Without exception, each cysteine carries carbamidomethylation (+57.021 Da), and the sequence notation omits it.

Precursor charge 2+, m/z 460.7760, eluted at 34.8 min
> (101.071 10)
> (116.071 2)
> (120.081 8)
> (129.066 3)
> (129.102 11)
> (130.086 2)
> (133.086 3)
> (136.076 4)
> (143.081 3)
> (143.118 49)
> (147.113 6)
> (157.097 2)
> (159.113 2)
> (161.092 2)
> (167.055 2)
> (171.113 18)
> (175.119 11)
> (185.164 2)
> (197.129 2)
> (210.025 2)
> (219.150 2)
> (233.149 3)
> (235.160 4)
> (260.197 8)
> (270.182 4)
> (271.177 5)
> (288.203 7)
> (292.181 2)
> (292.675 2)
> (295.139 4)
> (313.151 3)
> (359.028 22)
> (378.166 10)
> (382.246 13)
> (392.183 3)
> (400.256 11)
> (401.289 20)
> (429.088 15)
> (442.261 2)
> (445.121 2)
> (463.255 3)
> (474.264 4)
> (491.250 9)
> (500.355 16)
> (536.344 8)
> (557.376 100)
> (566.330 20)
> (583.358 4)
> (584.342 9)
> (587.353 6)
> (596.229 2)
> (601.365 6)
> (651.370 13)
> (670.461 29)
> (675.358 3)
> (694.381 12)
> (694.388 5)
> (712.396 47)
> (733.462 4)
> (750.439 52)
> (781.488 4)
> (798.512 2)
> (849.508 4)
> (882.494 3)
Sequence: AVVDYLIK [confident, 99%]
Elemental formula: C44H73N9O12 | Theoretical neutral mass: 919.5379 Da | Intensity explained: 31% | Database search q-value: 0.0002 | Measured neutral mass: 919.537 Da | Order not fixed by the main ion series: Y5-L6
Fragment assignments: 129.102: y(1)-H2O; 130.086: y(1)-NH3; 136.076: imm(Y); 143.118: a(2); 147.113: y(1); 171.113: b(2); 260.197: y(2); 270.182: b(3); 378.166: internal VDY; 392.183: internal DYL; 491.250: internal VDYL; 536.344: y(4); 651.370: y(5); 750.439: y(6); 849.508: y(7)

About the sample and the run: Digestion: trypsin. Instrument used: Q Exactive Plus.